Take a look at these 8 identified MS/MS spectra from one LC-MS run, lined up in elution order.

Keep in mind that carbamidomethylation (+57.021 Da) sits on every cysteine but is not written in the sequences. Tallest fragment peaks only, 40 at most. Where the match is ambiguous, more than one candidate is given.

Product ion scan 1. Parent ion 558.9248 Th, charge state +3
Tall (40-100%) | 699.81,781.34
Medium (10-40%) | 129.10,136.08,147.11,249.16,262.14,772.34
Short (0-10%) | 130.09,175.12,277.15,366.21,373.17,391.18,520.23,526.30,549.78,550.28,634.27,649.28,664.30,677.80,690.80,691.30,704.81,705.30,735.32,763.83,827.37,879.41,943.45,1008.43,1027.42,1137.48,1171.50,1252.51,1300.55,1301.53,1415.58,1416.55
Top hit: IYTNRYETNEEDK (prob. 0.99)
Formula: C71H107N19O28
Theoretical neutral mass: 1673.7533 Da
Intensity explained: 82%
Peak identities: 129.10 y1-H2O, 130.09 y1-NH3, 136.08 immonium Y, 147.11 y1, 249.16 a2, 262.14 y2, 277.15 b2, 373.17 y3-H2O, 391.18 y3, 520.23 y4, 634.27 y5, 649.28 y10²⁺, 690.80 y11-H2O²⁺, 691.30 y11-NH3²⁺, 699.81 y11²⁺, 735.32 y6, 772.34 y12-H2O²⁺, 781.34 y12²⁺, 1027.42 y8

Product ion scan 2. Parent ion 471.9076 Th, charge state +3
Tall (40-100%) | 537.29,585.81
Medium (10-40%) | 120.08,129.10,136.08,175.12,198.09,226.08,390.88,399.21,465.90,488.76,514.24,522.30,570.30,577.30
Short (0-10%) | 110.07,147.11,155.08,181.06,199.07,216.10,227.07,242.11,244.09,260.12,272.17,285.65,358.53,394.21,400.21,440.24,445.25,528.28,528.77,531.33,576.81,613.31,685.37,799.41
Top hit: QDPPSSRDSVGLR (prob. 0.99)
Formula: C57H96N20O22
Theoretical neutral mass: 1412.7008 Da
Intensity explained: 64%
Peak identities: 175.12 y1, 216.10 a2, 226.08 b2-H2O, 227.07 b2-NH3, 244.09 b2, 358.53 y10³⁺, 390.88 y11³⁺, 445.25 y8²⁺, 465.90 precursor-H2O³⁺, 488.76 y9²⁺, 528.28 y10-H2O²⁺, 528.77 y10-NH3²⁺, 531.33 y5, 537.29 y10²⁺, 576.81 y11-H2O²⁺, 577.30 y11-NH3²⁺, 585.81 y11²⁺

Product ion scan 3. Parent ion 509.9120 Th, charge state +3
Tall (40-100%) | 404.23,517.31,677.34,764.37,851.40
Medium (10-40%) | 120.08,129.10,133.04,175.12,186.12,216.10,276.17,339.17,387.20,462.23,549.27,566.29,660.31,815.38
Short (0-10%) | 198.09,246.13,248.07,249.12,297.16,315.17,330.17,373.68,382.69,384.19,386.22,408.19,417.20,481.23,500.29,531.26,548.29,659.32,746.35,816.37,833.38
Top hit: GKEFSQSSCLQTR (prob. 0.99)
Formula: C62H102N20O23S
Theoretical neutral mass: 1526.7147 Da
Intensity explained: 67%
Peak identities: 120.08 immonium F, 133.04 immonium C(cam), 175.12 y1, 186.12 b2, 198.09 int. SQ-H2O, 216.10 int. SQ, 248.07 int. SC, 276.17 y2, 297.16 b3-H2O, 315.17 b3, 330.17 b6-H2O²⁺, 339.17 b6²⁺, 373.68 b7-H2O²⁺, 382.69 b7²⁺, 386.22 y3-H2O, 387.20 y3-NH3, 404.23 y3, 417.20 b8-H2O²⁺, 462.23 b4, 481.23 y8-H2O²⁺, 500.29 y4-NH3, 517.31 y4, 531.26 b5-H2O, 549.27 b5, 659.32 b6-H2O, 660.31 b6-NH3, 746.35 b7-H2O, 833.38 b8-H2O, 851.40 b8

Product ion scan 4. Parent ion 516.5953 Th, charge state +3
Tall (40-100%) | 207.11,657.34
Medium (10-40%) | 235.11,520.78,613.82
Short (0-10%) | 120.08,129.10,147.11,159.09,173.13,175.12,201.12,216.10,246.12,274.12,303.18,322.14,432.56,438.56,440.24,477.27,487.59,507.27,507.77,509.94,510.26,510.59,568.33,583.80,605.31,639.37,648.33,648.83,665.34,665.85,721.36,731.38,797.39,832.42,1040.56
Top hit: SFSWSSNLAKHQR (prob. 0.99)
Formula: C68H102N22O20
Theoretical neutral mass: 1546.7641 Da
Intensity explained: 86%
Peak identities: 120.08 immonium F, 159.09 immonium W, 175.12 y1, 207.11 a2, 235.11 b2, 246.12 int. SW-CO, 274.12 int. SW, 303.18 y2, 322.14 b3, 438.56 y11³⁺, 440.24 y3, 477.27 y8²⁺, 487.59 y12³⁺, 510.59 precursor-H2O³⁺, 520.78 y9²⁺, 568.33 y4, 605.31 y10-NH3²⁺, 613.82 y10²⁺, 639.37 y5, 648.33 y11-H2O²⁺, 648.83 y11-NH3²⁺, 657.34 y11²⁺, 1040.56 y9

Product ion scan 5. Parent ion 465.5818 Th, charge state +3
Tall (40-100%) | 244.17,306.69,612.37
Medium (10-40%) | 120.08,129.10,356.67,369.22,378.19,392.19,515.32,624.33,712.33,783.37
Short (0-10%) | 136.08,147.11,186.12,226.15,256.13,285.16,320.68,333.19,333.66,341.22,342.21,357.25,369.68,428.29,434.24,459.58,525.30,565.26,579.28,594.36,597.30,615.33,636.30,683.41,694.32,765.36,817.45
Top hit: FGKTYDAPSALPK (prob. 0.99)
Formula: C65H99N15O19
Theoretical neutral mass: 1393.7242 Da
Intensity explained: 85%
Peak identities: 120.08 immonium F, 129.10 y1-H2O, 136.08 immonium Y, 147.11 y1, 186.12 int. GK, 226.15 y2-H2O, 244.17 y2, 256.13 int. APS, 306.69 y6²⁺, 333.19 b3, 342.21 y7²⁺, 356.67 b6²⁺, 357.25 y3, 392.19 b7²⁺, 428.29 y4, 434.24 b4, 459.58 precursor-H2O³⁺, 515.32 y5, 594.36 y6-H2O, 597.30 b5, 612.37 y6, 615.33 y12-H2O²⁺, 624.33 y12²⁺, 683.41 y7, 694.32 b6-H2O, 712.33 b6, 765.36 b7-H2O, 783.37 b7

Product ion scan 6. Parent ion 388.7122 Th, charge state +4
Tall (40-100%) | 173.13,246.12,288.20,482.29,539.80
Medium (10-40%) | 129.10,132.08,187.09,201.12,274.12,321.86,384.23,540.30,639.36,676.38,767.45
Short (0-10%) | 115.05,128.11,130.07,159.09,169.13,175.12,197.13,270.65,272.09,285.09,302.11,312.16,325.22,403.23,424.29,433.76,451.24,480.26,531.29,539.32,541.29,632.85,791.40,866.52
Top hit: SISWDPVKVHDIR (prob. 0.99)
Formula: C70H110N20O20
Theoretical neutral mass: 1550.8205 Da
Intensity explained: 81%
Peak identities: 159.09 immonium W, 169.13 int. PV-CO, 173.13 a2, 175.12 y1, 197.13 int. PV, 201.12 b2, 246.12 int. SW-CO, 270.65 y4²⁺, 274.12 int. SW, 288.20 y2, 302.11 int. WD, 312.16 int. DPV, 321.86 y8³⁺, 325.22 int. PVK, 384.23 y6²⁺, 403.23 y3, 424.29 int. PVKV, 433.76 y7²⁺, 451.24 y11³⁺, 480.26 int. KVHD, 482.29 y8²⁺, 531.29 y9-NH3²⁺, 539.80 y9²⁺, 632.85 y10²⁺, 639.36 y5, 676.38 int. PVKVHD, 767.45 y6, 866.52 y7

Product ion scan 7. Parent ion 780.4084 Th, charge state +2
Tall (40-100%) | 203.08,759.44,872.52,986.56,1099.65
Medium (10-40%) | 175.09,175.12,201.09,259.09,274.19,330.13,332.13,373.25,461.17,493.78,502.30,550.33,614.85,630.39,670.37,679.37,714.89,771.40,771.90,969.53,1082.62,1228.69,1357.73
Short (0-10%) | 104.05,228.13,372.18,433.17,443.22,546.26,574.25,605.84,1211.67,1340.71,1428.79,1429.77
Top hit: MAEELNLEKEVVR (prob. 0.99)
Formula: C66H114N18O23S
Theoretical neutral mass: 1558.8025 Da
Intensity explained: 98%
Peak identities: 104.05 immonium M, 175.09 a2, 175.12 y1, 201.09 int. AE, 203.08 b2, 228.13 int. LN, 259.09 int. EE, 274.19 y2, 330.13 int. AEE, 332.13 b3, 372.18 int. EEL, 373.25 y3, 433.17 a4, 443.22 int. AEEL, 461.17 b4, 493.78 y8²⁺, 502.30 y4, 546.26 a5, 550.33 y9²⁺, 574.25 b5, 605.84 y10-H2O²⁺, 614.85 y10²⁺, 630.39 y5, 670.37 y11-H2O²⁺, 679.37 y11²⁺, 714.89 y12²⁺, 759.44 y6, 771.40 precursor-H2O²⁺, 771.90 precursor-NH3²⁺, 872.52 y7, 969.53 y8-NH3, 986.56 y8, 1082.62 y9-NH3, 1099.65 y9, 1211.67 y10-NH3, 1228.69 y10, 1340.71 y11-NH3, 1357.73 y11

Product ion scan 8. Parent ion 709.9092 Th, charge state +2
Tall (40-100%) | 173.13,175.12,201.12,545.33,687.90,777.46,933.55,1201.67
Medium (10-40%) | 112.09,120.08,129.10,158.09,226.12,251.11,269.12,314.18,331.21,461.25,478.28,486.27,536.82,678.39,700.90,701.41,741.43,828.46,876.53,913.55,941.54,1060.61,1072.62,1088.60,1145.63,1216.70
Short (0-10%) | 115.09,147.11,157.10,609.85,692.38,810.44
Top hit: TVERGVVSLFGVR (prob. 0.99)
Formula: C63H107N19O18
Theoretical neutral mass: 1417.8041 Da
Intensity explained: 86%
Peak identities: 112.09 immonium R-NH3, 120.08 immonium F, 129.10 int. GV-CO, 157.10 int. GV, 158.09 y1-NH3, 173.13 a2, 175.12 y1, 201.12 b2, 314.18 y3-NH3, 331.21 y3, 461.25 y4-NH3, 478.28 y4, 486.27 b4, 536.82 y10-NH3²⁺, 545.33 y10²⁺, 609.85 y11²⁺, 678.39 y6, 700.90 precursor-H2O²⁺, 701.41 precursor-H2O²⁺ M+1, 741.43 b7, 777.46 y7, 810.44 b8-H2O, 828.46 b8, 876.53 y8, 913.55 a9, 933.55 y9, 941.54 b9, 1060.61 a10, 1072.62 y10-NH3, 1088.60 b10, 1145.63 b11, 1201.67 y11-NH3

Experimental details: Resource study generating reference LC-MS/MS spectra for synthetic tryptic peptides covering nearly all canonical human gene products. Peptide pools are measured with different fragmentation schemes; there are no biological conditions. Recorded for this sample: run type: standard. Which fragmentation method? HCD. The sample consists of synthetic peptides.